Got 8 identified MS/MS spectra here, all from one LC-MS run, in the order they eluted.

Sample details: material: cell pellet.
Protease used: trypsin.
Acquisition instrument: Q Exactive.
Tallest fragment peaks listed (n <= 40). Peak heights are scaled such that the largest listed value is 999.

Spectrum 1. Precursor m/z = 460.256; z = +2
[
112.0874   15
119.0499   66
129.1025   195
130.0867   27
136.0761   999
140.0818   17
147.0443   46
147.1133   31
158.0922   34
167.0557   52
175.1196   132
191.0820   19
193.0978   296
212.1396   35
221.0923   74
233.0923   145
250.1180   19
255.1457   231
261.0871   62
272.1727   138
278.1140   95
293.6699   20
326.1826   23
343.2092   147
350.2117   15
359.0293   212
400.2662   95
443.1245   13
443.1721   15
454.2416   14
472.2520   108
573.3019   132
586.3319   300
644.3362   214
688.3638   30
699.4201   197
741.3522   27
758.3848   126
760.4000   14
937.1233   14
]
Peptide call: GYLGEKPR [secure]
Mods: none
Calculated monoisotopic mass: 918.4923 Da
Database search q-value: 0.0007
Observed mass: 918.497 Da
Stretches of unproven order: G1-Y2, G4-E5
Fragment matches: 112.09 immonium R-NH3; 136.08 immonium Y; 158.09 y1-NH3+; 175.12 y1+; 193.10 a2+; 221.09 b2+; 255.15 y2-NH3+; 272.17 y2+; 293.67 y5++; 350.21 y6++; 400.27 y3+; 586.33 y5+; 699.42 y6+
Probable second peptide in the scan: YNATEAPR (2+, m/z 461.23): 278.11 b2+; 343.21 y3+; 472.25 y4+; 573.30 y5+; 644.34 y6+; 758.38 y7+

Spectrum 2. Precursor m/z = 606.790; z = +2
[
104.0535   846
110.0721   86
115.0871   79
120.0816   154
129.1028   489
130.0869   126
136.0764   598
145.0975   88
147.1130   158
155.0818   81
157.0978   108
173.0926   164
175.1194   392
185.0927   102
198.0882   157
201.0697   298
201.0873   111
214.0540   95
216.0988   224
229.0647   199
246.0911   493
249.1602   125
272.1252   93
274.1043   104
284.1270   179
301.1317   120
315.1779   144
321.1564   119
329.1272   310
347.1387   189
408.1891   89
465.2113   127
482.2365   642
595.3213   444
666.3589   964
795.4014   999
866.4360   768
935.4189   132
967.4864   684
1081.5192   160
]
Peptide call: MNTAEALGSYR [secure]
Mods: none
Calculated monoisotopic mass: 1211.5605 Da
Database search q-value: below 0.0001
Observed mass: 1211.565 Da
Stretches of unproven order: G8-Y10
Fragment matches: 104.05 immonium M; 136.08 immonium Y; 145.10 internal-TA-CO; 155.08 internal-TA-H2O; 173.09 internal-TA; 175.12 y1+; 198.09 internal-NT-H2O; 201.09 internal-AE; 216.10 internal-NT; 229.06 b2-NH3+; 246.09 b2+; 272.13 internal-AEA; 321.16 y2-NH3+; 329.13 b3-H2O+; 347.14 b3+; 408.19 y3-NH3+; 465.21 y4-NH3+; 482.24 y4+; 595.32 y5+; 666.36 y6+; 795.40 y7+; 866.44 y8+; 967.49 y9+; 1081.52 y10+

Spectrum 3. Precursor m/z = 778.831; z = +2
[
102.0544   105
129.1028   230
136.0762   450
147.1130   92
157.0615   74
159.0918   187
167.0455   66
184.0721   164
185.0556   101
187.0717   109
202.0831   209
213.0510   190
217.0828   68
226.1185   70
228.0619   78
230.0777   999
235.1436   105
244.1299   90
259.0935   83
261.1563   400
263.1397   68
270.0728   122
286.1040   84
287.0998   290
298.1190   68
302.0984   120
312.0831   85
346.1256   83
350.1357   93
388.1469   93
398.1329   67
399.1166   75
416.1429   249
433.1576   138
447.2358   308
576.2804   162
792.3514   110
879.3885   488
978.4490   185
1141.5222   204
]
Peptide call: NDGEYVSSEEWNK [secure]
Mods: none
Calculated monoisotopic mass: 1555.6427 Da
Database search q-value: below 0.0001
Observed mass: 1555.647 Da
Stretches of unproven order: N1-D2, S8-E9
Fragment matches: 102.05 immonium E; 129.10 y1-H2O+; 136.08 immonium Y; 147.11 y1+; 159.09 immonium W; 187.07 internal-GE; 202.08 a2+; 213.05 b2-NH3+; 217.08 internal-SE; 230.08 b2+; 235.14 internal-YV-CO; 244.13 y2-NH3+; 259.09 internal-EE; 261.16 y2+; 263.14 internal-YV; 270.07 b3-NH3+; 287.10 b3+; 302.10 internal-DGE; 346.13 internal-SEE; 350.14 internal-GEY; 388.15 a4+; 398.13 b4-H2O+; 399.12 b4-NH3+; 416.14 b4+; 433.16 internal-SSEE; 447.24 y3+; 576.28 y4+; 792.35 y6+; 879.39 y7+; 978.45 y8+; 1141.52 y9+

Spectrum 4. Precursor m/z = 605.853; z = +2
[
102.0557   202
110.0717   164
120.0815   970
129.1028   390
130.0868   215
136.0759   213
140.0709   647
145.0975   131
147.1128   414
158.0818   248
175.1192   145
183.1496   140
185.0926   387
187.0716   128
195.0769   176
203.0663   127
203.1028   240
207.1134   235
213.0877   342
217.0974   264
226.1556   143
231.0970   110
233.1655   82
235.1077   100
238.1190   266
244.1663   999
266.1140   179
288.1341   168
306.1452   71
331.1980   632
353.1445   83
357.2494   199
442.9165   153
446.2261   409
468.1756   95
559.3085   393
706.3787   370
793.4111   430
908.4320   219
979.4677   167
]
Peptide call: FSALLQGHPIK [probable]
Mods: none
Calculated monoisotopic mass: 1209.6870 Da
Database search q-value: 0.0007
Observed mass: 1209.691 Da
Stretches of unproven order: F1-S2, L4-H8, P9-I10
Fragment matches: 110.07 immonium H; 120.08 immonium F; 129.10 y1-H2O+; 130.09 y1-NH3+; 147.11 y1+; 207.11 a2+; 217.10 b2-H2O+; 235.11 b2+; 288.13 b3-H2O+; 306.15 b3+; 357.25 y3+
Probable second peptide in the scan: ETADSFIDSPK (2+, m/z 605.29): 231.10 b2+; 244.17 y2+; 331.20 y3+; 446.23 y4+; 559.31 y5+; 706.38 y6+; 793.41 y7+; 908.43 y8+; 979.47 y9+

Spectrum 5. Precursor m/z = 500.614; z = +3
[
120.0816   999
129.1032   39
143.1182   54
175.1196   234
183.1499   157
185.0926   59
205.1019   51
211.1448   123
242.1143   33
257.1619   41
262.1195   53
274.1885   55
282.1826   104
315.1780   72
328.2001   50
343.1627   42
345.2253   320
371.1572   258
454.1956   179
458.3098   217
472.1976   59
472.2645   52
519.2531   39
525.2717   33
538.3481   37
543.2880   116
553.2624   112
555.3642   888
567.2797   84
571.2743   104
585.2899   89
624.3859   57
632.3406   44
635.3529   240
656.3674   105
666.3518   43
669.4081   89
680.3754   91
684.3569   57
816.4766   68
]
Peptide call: IPSGETVFNPLAVR [secure]
Mods: none
Calculated monoisotopic mass: 1498.8144 Da
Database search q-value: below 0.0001
Observed mass: 1498.820 Da
Stretches of unproven order: I1-P2, S3-T6
Fragment matches: 120.08 immonium F; 175.12 y1+; 183.15 a2+; 185.09 internal-PS; 211.14 b2+; 242.11 internal-PSG; 257.16 y2-NH3+; 262.12 internal-FN; 274.19 y2+; 282.18 internal-PLA; 328.20 y3-NH3+; 345.23 y3+; 371.16 internal-PSGE; 458.31 y4+; 555.36 y5+; 567.28 b6-H2O+; 571.27 internal-PSGETV; 585.29 b6+; 656.37 a7+; 666.35 b7-H2O+; 669.41 y6+; 684.36 b7+; 816.48 y7+

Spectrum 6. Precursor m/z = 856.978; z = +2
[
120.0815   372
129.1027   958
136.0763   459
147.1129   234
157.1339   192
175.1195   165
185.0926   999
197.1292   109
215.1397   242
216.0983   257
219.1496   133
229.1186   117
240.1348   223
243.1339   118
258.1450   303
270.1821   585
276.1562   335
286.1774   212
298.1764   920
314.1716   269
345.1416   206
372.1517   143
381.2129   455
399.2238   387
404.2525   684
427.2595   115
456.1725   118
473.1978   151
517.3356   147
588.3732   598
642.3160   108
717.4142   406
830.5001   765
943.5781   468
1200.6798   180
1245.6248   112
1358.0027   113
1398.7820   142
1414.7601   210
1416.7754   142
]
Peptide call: (+42.01)-AALTNEQIIEAIKEK [secure]
Mods: acetylation on the N-terminus
Calculated monoisotopic mass: 1711.9356 Da
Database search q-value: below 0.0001
Observed mass: 1711.941 Da
Stretches of unproven order: A1-A2
Fragment matches: 129.10 y1-H2O+; 147.11 y1+; 185.09 b2+; 197.13 internal-LT-H2O; 215.14 internal-LT; 216.10 internal-TN; 243.13 internal-IE; 258.15 y2-H2O+; 270.18 a3+; 276.16 y2+; 286.18 internal-ALT; 298.18 b3+; 314.17 internal-IEA; 345.14 internal-TNE; 372.15 internal-NEQ; 381.21 b4-H2O+; 399.22 b4+; 404.25 y3+; 427.26 internal-IIEA; 473.20 internal-TNEQ; 517.34 y4+; 588.37 y5+; 642.32 b6+; 717.41 y6+; 830.50 y7+; 943.58 y8+; 1200.68 y10+

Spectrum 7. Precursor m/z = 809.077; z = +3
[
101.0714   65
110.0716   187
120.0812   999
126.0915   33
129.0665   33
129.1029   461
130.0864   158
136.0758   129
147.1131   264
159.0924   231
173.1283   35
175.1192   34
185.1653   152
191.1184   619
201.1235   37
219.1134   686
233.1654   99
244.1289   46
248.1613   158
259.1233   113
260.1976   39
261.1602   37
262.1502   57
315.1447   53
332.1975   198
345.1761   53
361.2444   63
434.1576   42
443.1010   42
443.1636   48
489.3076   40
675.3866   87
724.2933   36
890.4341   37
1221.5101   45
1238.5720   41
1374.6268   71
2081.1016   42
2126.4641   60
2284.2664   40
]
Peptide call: AFIVTDKYLHDC(+57.02)GMVWQLTK [probable]
Mods: carbamidomethylation on C12
Calculated monoisotopic mass: 2424.1970 Da
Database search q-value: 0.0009
Observed mass: 2424.209 Da
Stretches of unproven order: A1-F2, V4-L9, H10-V15
Fragment matches: 101.07 immonium Q; 110.07 immonium H; 120.08 immonium F; 129.10 y1-H2O+; 130.09 y1-NH3+; 136.08 immonium Y; 147.11 y1+; 159.09 immonium W; 173.13 internal-VT-CO; 191.12 a2+; 201.12 internal-VT; 219.11 b2+; 233.17 internal-FI-CO; 244.13 internal-DK; 248.16 y2+; 261.16 internal-FI; 315.14 internal-WQ; 332.20 b3+; 345.18 internal-TDK; 361.24 y3+; 489.31 y4+; 675.39 y5+; 1374.63 y11+

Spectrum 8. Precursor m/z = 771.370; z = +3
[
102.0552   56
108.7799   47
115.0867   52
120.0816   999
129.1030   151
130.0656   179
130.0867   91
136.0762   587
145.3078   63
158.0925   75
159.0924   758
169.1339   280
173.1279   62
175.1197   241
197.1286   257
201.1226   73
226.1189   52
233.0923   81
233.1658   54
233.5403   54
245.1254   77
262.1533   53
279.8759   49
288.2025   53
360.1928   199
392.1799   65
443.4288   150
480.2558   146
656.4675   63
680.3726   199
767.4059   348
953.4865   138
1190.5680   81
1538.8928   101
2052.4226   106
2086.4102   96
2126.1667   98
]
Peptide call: YSFPVYLDESGTWSSIFASR [probable]
Mods: none
Calculated monoisotopic mass: 2311.0797 Da
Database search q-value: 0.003
Observed mass: 2311.088 Da
Stretches of unproven order: Y1-T12, S15-I16, F17-A18
Fragment matches: 102.06 immonium E; 120.08 immonium F; 136.08 immonium Y; 158.09 y1-NH3+; 159.09 immonium W; 169.13 internal-PV-CO; 173.13 internal-SI-CO; 175.12 y1+; 197.13 internal-PV; 201.12 internal-SI; 233.09 b2-H2O+; 245.13 y2-NH3+; 262.15 y2+; 360.19 internal-PVY; 392.18 internal-YLD; 480.26 y4+; 680.37 y6+; 767.41 y7+; 953.49 y8+